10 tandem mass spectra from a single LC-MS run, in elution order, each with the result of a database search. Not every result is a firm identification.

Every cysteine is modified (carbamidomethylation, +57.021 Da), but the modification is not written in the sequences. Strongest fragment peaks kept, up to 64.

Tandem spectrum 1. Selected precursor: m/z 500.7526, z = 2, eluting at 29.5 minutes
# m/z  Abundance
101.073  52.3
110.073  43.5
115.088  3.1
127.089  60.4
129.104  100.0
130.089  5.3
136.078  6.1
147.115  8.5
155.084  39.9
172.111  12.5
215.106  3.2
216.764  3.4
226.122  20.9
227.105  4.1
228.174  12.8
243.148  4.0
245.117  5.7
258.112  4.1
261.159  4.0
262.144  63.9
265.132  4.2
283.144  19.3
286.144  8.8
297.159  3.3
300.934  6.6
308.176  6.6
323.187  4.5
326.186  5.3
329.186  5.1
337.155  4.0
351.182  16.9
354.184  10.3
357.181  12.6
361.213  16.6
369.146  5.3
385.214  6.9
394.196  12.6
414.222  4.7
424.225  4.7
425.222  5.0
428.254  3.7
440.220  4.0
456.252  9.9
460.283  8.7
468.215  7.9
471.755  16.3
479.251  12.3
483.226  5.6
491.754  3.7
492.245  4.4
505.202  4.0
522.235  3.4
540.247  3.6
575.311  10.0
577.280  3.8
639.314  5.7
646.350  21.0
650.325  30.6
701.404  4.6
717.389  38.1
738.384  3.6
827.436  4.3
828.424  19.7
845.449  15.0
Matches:
  (+43.01)-GIHPEYNK - low, 40%
Peak annotations: 147.115 is y(1), 261.159 is y(2), 424.225 is y(3), 650.325 is y(5), 394.196 is y(6)++, 351.182 is b(3), 577.280 is b(5), 129.104 is y(1)-H2O, 130.089 is y(1)-NH3, 243.148 is y(2)-H2O, 323.187 is a(3), 110.073 is imm H, 136.078 is imm Y

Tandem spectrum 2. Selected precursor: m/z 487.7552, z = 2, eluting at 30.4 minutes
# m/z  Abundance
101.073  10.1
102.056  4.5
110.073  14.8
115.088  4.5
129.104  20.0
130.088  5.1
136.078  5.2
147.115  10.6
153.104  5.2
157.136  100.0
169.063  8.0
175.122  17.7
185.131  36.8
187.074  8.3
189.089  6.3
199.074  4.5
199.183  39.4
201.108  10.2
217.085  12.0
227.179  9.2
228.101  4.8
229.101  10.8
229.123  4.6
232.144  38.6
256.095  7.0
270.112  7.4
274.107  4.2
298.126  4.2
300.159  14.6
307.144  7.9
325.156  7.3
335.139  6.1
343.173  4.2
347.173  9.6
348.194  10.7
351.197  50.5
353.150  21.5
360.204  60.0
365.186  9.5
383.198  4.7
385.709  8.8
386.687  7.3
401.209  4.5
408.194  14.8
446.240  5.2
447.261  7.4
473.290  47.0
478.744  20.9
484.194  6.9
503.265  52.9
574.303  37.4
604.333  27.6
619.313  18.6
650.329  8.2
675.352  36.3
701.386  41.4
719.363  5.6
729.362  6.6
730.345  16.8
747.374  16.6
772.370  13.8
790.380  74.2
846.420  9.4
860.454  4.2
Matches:
  ALDTAGVDGR - high, 99%
Monoisotopic mass: 973.4829 Da; Intensity explained: 43%
Peak annotations: 175.122 is y(1), 232.144 is y(2), 347.173 is y(3), 446.240 is y(4), 503.265 is y(5), 574.303 is y(6), 675.352 is y(7), 790.380 is y(8), 185.131 is b(2), 300.159 is b(3), 401.209 is b(4), 772.370 is y(8)-H2O, 386.687 is y(8)-H2O++, 383.198 is b(4)-H2O, 157.136 is a(2), 189.089 is internal-DT-CO, 199.074 is internal-DT-H2O, 217.085 is internal-DT, 229.123 is internal-LD

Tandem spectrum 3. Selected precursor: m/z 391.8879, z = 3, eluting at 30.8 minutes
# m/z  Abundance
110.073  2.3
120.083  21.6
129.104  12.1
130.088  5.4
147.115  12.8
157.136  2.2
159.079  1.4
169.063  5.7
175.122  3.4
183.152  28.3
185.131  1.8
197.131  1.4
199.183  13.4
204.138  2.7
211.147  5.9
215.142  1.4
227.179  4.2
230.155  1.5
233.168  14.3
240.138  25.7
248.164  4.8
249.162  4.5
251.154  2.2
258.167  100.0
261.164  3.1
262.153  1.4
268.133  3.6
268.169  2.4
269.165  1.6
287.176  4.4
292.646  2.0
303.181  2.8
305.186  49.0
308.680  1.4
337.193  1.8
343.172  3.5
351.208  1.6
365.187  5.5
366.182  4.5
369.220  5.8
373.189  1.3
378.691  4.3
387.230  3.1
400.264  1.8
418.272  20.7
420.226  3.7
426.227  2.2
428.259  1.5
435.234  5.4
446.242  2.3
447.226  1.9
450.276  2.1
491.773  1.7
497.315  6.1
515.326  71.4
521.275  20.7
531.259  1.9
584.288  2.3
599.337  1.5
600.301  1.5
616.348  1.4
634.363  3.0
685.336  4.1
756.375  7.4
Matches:
  Q(-17.03)GSMLKQIGTK - very low, 20%
  QGSMLKQ(-17.03)IGTK - very low, 15%
The peaks do not settle the modification site.
Peak annotations, taking the likeliest candidate: 147.115 is y(1), 248.164 is y(2), 305.186 is y(3), 418.272 is y(4), 169.063 is b(2), 756.375 is b(7), 378.691 is b(7)++, 435.234 is b(8)++, 129.104 is y(1)-H2O, 130.088 is y(1)-NH3, 230.155 is y(2)-H2O, 287.176 is y(3)-H2O, 400.264 is y(4)-H2O, 426.227 is b(8)-H2O++

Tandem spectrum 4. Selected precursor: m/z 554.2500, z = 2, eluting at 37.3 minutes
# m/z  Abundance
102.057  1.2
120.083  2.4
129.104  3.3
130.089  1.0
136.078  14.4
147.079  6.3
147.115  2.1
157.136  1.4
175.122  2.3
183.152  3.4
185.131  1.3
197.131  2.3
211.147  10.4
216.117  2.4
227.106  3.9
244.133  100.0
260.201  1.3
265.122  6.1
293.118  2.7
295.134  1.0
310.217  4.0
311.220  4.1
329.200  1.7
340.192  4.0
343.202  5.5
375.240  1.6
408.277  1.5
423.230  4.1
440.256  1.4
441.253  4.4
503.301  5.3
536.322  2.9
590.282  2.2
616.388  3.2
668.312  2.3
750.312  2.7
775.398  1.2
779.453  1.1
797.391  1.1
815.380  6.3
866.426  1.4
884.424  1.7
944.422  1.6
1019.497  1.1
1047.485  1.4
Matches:
  YEFNN(+0.98)TYR - very low, 35%
  YEFN(+0.98)NTYR - very low, 30%
The peaks do not settle the modification site.
Peak annotations, taking the likeliest candidate: 175.122 is y(1), 668.312 is y(5), 815.380 is y(6), 944.422 is y(7), 293.118 is b(2), 265.122 is a(2), 102.057 is imm E, 120.083 is imm F, 136.078 is imm Y

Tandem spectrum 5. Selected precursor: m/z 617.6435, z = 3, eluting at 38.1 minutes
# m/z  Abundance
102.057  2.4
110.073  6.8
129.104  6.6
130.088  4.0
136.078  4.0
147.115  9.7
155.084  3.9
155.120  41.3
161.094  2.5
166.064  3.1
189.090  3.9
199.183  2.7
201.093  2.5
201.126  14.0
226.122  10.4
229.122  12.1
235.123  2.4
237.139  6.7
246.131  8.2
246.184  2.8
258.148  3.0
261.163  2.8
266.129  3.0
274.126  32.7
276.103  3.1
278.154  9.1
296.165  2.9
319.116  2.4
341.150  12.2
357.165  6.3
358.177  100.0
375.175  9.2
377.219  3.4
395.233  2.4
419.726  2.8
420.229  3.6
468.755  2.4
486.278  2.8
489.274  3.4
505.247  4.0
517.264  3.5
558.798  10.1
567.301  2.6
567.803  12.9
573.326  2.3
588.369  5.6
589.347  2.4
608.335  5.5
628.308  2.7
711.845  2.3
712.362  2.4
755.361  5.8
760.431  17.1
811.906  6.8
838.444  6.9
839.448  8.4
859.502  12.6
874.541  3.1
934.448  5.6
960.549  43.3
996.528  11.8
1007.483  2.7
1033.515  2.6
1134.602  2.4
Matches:
  VEISSDSHPFYT(+27.99)GKQK - very low, 30%
  VEISSDSHPFYTGK(+27.99)QK - very low, 10%
The peaks do not settle the modification site.
Peak annotations, taking the likeliest candidate: 147.115 is y(1), 996.528 is y(8), 567.301 is y(9)++, 711.845 is y(12)++, 755.361 is y(13)++, 811.906 is y(14)++, 229.122 is b(2), 129.104 is y(1)-H2O, 130.088 is y(1)-NH3, 258.148 is y(2)-NH3, 934.448 is b(9)-H2O, 201.126 is a(2), 102.057 is imm E, 110.073 is imm H, 136.078 is imm Y

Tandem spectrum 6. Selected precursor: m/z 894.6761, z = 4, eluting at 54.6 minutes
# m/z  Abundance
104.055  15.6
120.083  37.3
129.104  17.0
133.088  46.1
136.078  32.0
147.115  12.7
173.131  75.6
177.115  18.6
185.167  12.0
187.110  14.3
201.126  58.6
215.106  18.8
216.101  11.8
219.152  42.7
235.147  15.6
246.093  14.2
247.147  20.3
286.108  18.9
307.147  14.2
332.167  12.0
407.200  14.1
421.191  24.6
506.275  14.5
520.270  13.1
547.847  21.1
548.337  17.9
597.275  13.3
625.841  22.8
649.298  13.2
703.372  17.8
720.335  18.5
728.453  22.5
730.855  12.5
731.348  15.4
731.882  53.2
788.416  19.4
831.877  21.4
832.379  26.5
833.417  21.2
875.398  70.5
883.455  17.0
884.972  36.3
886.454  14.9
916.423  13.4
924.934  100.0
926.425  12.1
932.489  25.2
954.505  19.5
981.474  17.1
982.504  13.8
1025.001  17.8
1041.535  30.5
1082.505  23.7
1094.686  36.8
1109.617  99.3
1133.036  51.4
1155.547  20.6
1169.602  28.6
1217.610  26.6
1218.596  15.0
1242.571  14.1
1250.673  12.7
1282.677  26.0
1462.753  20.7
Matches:
  SIMNSTNFTNTVTDSIVSSDAFSPHTHYVNCK as its M+1 isotope - medium, 80%
Peak annotations: 147.115 is y(1), 307.147 is y(2), 421.191 is y(3), 520.270 is y(4), 1155.547 is y(9), 1242.571 is y(10), 730.855 is y(12)++, 831.877 is y(14)++, 875.398 is y(15)++, 924.934 is y(16)++, 981.474 is y(17)++, 1025.001 is y(18)++, 1082.505 is y(19)++, 1133.036 is y(20)++, 201.126 is b(2), 332.167 is b(3), 129.104 is y(1)-H2O, 916.423 is y(16)-NH3++, 173.131 is a(2), 104.055 is imm M, 120.083 is imm F, 136.078 is imm Y, 832.379 is y(14)++ isotope

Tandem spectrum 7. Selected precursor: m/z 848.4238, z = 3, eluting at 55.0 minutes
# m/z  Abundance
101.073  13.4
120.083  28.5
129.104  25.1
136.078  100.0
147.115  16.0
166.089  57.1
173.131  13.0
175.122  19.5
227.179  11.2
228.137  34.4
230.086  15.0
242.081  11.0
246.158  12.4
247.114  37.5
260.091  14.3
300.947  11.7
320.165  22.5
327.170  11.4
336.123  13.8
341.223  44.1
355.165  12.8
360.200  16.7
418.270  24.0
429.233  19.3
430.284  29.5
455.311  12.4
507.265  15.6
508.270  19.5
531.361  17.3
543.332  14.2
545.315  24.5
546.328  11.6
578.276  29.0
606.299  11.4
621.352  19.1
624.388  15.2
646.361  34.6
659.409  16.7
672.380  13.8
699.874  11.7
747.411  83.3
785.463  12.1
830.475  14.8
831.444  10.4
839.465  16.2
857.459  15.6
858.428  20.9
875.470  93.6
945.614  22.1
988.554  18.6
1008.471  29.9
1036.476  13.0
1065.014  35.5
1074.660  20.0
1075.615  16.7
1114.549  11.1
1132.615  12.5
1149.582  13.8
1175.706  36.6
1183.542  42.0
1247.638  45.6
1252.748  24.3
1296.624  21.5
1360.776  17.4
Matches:
  VM(+15.99)LYFHDGGFIN(+0.98)GSIQTTDALAR - high, 99%
Monoisotopic mass: 2542.2162 Da; Intensity explained: 50%; From protein: Alpha/beta hydrolase (BTBSAS_10145, A0A1D2K034); Protein's organism: Brochothrix thermosphacta
Peak annotations: 175.122 is y(1), 246.158 is y(2), 430.284 is y(4), 545.315 is y(5), 646.361 is y(6), 747.411 is y(7), 875.470 is y(8), 988.554 is y(9), 1132.615 is y(11), 1247.638 is y(12), 247.114 is b(2), 360.200 is b(3), 1036.476 is b(9), 1183.542 is b(10), 1296.624 is b(11), 857.459 is y(8)-H2O, 429.233 is y(8)-H2O++, 858.428 is b(7)-CH4SO, 1008.471 is a(9), 242.081 is internal-N(+0.98)GS-H2O, 260.091 is internal-N(+0.98)GS, 101.073 is imm Q, 120.083 is imm F, 136.078 is imm Y

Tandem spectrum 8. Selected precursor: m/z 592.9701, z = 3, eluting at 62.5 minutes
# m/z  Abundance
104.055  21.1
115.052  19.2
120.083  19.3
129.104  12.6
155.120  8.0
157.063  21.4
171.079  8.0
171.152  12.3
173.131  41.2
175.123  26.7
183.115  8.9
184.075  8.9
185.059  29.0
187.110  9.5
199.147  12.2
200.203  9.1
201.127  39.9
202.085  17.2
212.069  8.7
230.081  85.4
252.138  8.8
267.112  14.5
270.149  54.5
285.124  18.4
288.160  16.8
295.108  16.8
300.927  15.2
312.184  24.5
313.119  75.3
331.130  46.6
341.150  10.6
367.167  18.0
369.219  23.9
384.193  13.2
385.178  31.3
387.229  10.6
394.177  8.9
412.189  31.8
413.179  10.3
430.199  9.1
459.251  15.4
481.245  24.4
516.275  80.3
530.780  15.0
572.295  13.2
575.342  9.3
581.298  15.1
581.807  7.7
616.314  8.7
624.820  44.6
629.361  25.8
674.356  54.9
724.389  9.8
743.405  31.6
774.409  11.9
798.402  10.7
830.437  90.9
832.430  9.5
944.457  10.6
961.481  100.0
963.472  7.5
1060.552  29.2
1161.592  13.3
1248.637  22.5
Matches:
  NN(+0.98)TVVSTVMSNLGFHR - low, 55%
  N(+0.98)NTVVSTVMSNLGFHR - low, 45%
The peaks do not settle the modification site.
From protein: Phosphoglucosamine mutase (glmM, A0A1D2JTH2); Protein's organism: Brochothrix thermosphacta
Peak annotations, taking the likeliest candidate: 175.123 is y(1), 312.184 is y(2), 459.251 is y(3), 516.275 is y(4), 629.361 is y(5), 743.405 is y(6), 830.437 is y(7), 961.481 is y(8), 481.245 is y(8)++, 1060.552 is y(9), 530.780 is y(9)++, 1161.592 is y(10), 581.298 is y(10)++, 1248.637 is y(11), 624.820 is y(11)++, 674.356 is y(12)++, 774.409 is y(14)++, 230.081 is b(2), 331.130 is b(3), 430.199 is b(4), 944.457 is y(8)-NH3, 572.295 is y(10)-H2O++, 212.069 is b(2)-H2O, 313.119 is b(3)-H2O, 412.189 is b(4)-H2O, 202.085 is a(2), 171.152 is internal-VV-CO, 173.131 is internal-TV-CO, 183.115 is internal-TV-H2O, 187.110 is internal-VS, 199.147 is internal-VV, 201.127 is internal-TV, 270.149 is internal-VST-H2O, 288.160 is internal-VST, 387.229 is internal-TVVS, 104.055 is imm M, 120.083 is imm F

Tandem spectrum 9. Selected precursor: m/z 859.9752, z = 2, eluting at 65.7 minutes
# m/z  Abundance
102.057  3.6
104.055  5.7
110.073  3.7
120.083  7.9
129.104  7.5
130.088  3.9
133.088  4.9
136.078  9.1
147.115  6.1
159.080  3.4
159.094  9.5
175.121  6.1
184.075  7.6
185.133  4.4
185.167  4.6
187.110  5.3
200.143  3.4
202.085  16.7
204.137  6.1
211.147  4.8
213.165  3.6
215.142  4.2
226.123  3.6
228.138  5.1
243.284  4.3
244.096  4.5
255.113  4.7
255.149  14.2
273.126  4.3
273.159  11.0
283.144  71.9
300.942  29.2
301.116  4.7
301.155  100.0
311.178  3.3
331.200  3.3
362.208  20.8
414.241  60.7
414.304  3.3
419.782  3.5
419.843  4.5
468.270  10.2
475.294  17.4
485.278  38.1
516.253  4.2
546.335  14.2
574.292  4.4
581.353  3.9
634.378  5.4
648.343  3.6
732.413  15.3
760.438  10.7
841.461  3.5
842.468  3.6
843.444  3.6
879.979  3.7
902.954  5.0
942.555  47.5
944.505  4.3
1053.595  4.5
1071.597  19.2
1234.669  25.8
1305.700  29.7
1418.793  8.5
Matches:
  (+43.01)-ASVIAYEPIWAIGTGK - fairly high, 90%
Monoisotopic mass: 1717.9039 Da; Intensity explained: 77%; From protein: Triosephosphate isomerase (tpiA, A0A1D2K0X9); Protein's organism: Brochothrix thermosphacta
Peak annotations: 147.115 is y(1), 204.137 is y(2), 362.208 is y(4), 475.294 is y(5), 546.335 is y(6), 732.413 is y(7), 942.555 is y(9), 1071.597 is y(10), 1234.669 is y(11), 1305.700 is y(12), 1418.793 is y(13), 202.085 is b(2), 301.155 is b(3), 414.241 is b(4), 485.278 is b(5), 648.343 is b(6), 129.104 is y(1)-H2O, 130.088 is y(1)-NH3, 187.110 is y(2)-NH3, 1053.595 is y(10)-H2O, 184.075 is b(2)-H2O, 283.144 is b(3)-H2O, 273.159 is a(3), 159.080 is internal-GT, 185.133 is internal-IA, 185.167 is internal-VI-CO, 211.147 is internal-PI, 213.165 is internal-VI, 468.270 is internal-PIWA, 581.353 is internal-PIWAI, 102.057 is imm E, 136.078 is imm Y, 159.094 is imm W

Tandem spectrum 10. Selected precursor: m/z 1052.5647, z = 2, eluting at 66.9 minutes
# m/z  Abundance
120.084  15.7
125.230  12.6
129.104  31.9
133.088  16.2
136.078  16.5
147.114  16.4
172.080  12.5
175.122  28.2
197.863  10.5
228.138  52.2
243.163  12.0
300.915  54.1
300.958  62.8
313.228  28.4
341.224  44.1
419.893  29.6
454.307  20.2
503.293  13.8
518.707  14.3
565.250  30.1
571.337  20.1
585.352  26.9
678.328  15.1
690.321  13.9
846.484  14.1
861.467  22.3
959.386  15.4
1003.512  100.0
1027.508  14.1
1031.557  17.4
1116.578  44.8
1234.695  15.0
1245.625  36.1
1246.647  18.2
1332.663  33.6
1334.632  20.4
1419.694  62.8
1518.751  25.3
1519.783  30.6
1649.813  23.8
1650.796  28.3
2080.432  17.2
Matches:
  GVAIIMVSSELPEVLGMSDR as its M+1 isotope - high, 99%
Monoisotopic mass: 2102.0752 Da; Intensity explained: 53%
Peak annotations: 175.122 is y(1), 565.250 is y(5), 678.328 is y(6), 1003.512 is y(9), 1116.578 is y(10), 1245.625 is y(11), 1332.663 is y(12), 1419.694 is y(13), 1518.751 is y(14), 1649.813 is y(15), 228.138 is b(3), 341.224 is b(4), 454.307 is b(5), 585.352 is b(6), 129.104 is a(2), 313.228 is a(4)

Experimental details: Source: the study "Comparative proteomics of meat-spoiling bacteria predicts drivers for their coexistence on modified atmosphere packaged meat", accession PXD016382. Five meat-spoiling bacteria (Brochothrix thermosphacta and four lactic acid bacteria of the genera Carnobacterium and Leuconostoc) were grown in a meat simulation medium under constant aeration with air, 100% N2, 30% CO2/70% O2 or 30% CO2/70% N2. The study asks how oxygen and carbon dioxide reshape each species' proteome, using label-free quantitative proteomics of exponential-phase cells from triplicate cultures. Experimental condition: material: bacterial cells; medium: meat simulation medium; time: exponential growth phase. Protein cleavage by trypsin. Instrument: Q Exactive HF-X (fragmentation by HCD).